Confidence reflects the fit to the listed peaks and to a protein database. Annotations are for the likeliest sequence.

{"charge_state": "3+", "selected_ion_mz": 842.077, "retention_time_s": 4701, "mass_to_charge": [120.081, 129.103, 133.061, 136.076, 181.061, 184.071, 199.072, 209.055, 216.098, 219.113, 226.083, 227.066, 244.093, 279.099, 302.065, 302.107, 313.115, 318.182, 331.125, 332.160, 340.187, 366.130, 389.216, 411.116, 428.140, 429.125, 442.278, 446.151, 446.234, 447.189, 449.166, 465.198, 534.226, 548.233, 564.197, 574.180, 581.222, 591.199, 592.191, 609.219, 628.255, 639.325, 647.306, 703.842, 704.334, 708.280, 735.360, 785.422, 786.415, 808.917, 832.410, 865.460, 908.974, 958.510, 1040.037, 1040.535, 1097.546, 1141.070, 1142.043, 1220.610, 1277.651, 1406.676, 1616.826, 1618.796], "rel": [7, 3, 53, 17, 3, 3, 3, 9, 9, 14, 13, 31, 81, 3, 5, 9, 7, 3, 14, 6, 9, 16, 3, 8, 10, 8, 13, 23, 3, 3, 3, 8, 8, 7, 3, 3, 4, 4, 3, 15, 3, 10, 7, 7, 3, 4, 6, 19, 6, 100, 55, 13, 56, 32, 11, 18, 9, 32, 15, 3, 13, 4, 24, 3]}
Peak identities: 136.076 immonium Y, 216.098 a2, 226.083 b2-H2O, 227.066 b2-NH3, 244.093 b2, 279.099 int. DY, 313.115 b3-H2O, 331.125 b3, 340.187 int. PIE, 366.130 int. SDY, 389.216 int. PYK, 428.140 b4-H2O, 429.125 b4-NH3, 446.151 b4, 447.189 int. EGPY, 465.198 int. SDYV, 581.222 a5, 591.199 b5-H2O, 592.191 b5-NH3, 609.219 b5, 639.325 y10^2+, 703.842 y11^2+, 708.280 b6, 735.360 y5, 808.917 y13^2+, 832.410 y6, 865.460 y14^2+, 908.974 y15^2+, 958.510 y16^2+, 1040.037 y17^2+, 1040.535 y17^2+ 13C, 1097.546 y18^2+, 1141.070 y19^2+, 1220.610 y9, 1277.651 y10, 1406.676 y11, 1616.826 y13
Sequence: DQSDYVSIPIEGPYKPPHYRY [99%]
Modifications: none | Chemical formula: C117H166N28O35 | Calculated mass: 2523.2070 Da | Intensity explained: 75% | Backbone bonds with an ion: 12 of 20 | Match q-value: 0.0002 | Residues the ladder does not order: D1-Q2, P9-I10, P13-K15, P17-Y21

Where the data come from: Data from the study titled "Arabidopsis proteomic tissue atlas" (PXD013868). The sample was prepared from Arabidopsis thaliana. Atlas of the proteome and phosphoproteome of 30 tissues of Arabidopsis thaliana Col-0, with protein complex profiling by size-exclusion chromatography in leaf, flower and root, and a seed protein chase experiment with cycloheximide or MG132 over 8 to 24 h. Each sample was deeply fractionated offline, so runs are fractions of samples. Sample details: strain: Columbia-0; genotype: wild type. Digestion protease: trypsin. Acquired on Q Exactive HF with HCD.